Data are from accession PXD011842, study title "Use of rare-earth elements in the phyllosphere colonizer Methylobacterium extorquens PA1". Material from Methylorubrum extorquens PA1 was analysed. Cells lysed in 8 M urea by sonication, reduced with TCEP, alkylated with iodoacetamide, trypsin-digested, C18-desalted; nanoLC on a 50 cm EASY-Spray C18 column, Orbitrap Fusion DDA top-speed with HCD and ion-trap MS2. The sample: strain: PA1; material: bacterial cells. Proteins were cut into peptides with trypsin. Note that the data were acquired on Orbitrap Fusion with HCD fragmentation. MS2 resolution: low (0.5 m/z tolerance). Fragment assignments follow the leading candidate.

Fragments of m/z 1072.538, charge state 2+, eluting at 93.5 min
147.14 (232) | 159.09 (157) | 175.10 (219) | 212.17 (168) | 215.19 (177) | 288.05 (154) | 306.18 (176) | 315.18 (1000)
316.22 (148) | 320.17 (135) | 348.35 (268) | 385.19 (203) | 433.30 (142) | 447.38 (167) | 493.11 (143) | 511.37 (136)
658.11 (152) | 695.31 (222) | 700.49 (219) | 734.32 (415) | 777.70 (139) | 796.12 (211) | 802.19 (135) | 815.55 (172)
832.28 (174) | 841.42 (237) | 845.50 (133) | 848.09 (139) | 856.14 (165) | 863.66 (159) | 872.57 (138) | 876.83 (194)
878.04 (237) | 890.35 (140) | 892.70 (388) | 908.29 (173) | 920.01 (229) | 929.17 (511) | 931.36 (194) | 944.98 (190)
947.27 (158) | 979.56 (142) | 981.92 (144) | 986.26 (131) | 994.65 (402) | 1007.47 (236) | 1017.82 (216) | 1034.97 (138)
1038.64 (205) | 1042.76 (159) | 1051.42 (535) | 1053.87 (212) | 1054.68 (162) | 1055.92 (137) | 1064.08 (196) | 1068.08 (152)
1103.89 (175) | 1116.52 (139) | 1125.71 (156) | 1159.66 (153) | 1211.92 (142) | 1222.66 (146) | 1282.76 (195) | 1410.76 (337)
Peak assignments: 147.14 (y1 +K), 315.18 (y3 +PA), 511.37 (y5 +PV), 841.42 (y8 +ESN), 1410.76 (y12), 929.17 (y16²⁺), 994.65 (y17²⁺ +M), 288.05 (b2 +(carb)-LM), 385.19 (b3 +P), 734.32 (b6 +LHV), 845.50 (b7-NH3)
Peptide call: (carb)-LMPLHVQMFYESNPVPAK (confidence 85%); else none of these (confidence 15%)
Modifications: carbamylation on the N-terminus
Molecular formula: C98H150N24O26S2
Calculated mass: 2143.0595 Da
Matched intensity: 28%
Bond coverage: 8 of 17
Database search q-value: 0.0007
Neutral mass: 2143.061 Da
Order taken from the database: L4-V6, Q7-Y10, E11-N13, P14-V15, P16-A17